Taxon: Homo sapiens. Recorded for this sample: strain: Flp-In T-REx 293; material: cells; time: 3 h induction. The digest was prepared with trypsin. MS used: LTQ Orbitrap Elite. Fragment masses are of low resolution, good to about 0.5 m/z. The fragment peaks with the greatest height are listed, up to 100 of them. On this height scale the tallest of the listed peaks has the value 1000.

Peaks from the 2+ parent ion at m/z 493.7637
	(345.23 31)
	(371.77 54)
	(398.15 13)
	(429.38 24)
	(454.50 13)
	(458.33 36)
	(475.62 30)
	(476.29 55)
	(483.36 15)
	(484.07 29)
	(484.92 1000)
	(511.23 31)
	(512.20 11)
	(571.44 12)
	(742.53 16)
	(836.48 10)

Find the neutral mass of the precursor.
Applying (m/z − 1.00728) × 2 yields 985.513 Da.

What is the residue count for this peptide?
9 amino acid residues.

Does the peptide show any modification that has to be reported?
Yes. What should be reported: a SILAC label on K9.

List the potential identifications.
EDGNILGHK(+4), probability 0.99

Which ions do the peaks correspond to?
345.23 (y(3)) | 458.33 (y(4)) | 371.77 (y(7)²⁺) | 429.38 (y(8)²⁺) | 836.48 (b(8)) | 398.15 (b(4)-H2O) | 511.23 (b(5)-H2O) | 484.92 (parent-H2O²⁺)

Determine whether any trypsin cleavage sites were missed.
None were missed.

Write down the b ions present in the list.
b8.

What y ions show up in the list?
y3, y4, y7 and y8.